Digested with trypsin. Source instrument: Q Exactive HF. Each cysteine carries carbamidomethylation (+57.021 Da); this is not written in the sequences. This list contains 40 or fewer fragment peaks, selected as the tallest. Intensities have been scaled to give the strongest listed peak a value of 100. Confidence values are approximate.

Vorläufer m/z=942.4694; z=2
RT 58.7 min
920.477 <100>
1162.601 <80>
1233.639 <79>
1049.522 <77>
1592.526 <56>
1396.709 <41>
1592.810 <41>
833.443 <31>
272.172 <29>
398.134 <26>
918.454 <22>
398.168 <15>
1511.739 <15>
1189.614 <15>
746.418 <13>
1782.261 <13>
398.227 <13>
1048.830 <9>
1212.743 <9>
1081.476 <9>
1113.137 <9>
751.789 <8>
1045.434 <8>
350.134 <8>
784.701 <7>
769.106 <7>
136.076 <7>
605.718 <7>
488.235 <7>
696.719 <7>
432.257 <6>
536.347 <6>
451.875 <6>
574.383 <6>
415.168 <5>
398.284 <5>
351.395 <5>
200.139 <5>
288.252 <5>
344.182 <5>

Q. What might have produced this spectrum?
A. TGLTDYALESSGGSIVGTR
How sure: 99%

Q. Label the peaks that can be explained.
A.
920.48,y10
1162.60,y12
1233.64,y13
1049.52,y11
1396.71,y14
833.44,y9
1511.74,y15
746.42,y8
350.13,int(DYA)
136.08,immonium Y
488.24,b5
432.26,y4

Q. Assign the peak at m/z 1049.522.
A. The ion y11 accounts for m/z 1049.522: the last 11 residues (ESSGGSIVGTR), charge 1+.

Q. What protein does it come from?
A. SUN domain-containing protein (A0A5K4F203), residues 955 to 973; it is shared, with other genes numbering 2.